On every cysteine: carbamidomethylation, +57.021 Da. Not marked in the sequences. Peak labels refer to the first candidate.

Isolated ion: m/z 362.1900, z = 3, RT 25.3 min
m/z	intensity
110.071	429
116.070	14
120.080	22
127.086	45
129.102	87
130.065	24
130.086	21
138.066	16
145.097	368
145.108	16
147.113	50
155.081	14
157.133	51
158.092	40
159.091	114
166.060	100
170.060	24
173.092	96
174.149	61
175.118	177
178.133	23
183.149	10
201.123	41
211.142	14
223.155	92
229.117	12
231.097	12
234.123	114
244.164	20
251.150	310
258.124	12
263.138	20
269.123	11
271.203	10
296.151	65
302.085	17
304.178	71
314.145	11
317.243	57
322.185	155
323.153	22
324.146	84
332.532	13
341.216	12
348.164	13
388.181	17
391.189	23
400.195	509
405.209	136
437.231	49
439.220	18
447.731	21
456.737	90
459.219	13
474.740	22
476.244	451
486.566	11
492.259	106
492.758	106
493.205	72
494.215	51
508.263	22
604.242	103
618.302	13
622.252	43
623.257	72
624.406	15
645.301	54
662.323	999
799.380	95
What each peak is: 175.118 = y1, 405.209 = y3, 476.244 = y4, 662.323 = y5, 799.380 = y6, 400.195 = y6 2+, 456.737 = y7 2+, 492.259 = y8 2+, 173.092 = b2, 158.092 = y1-NH3, 388.181 = y3-NH3, 459.219 = y4-NH3, 645.301 = y5-NH3, 323.153 = y5-NH3 2+, 391.189 = y6-H2O 2+, 447.731 = y7-H2O 2+, 155.081 = b2-H2O, 296.151 = b5-H2O 2+, 145.097 = a2, 223.155 = int(LH-CO), 231.097 = int(TE), 251.150 = int(LH), 258.124 = int(WA), 322.185 = int(ALH), 324.146 = int(HW), 437.231 = int(LHW), 508.263 = int(ALHW), 110.071 = H immonium, 159.091 = W immonium, 492.758 = y8 2+ 13C
Candidate sequences:
1. TALHWATER, 99%
PTMs: none
Chemical formula: C48H73N15O14
Theoretical neutral mass: 1083.5461 Da
Bond coverage: 7 of 8
Protein: GA-binding protein subunit beta-2 (GABPB2, Q8TAK5)
Position in protein: 106-114
Species: Homo sapiens
Precursor neutral mass: 1083.548 Da

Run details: The analysed material came from Homo sapiens. MS2 fragmentation method: HCD.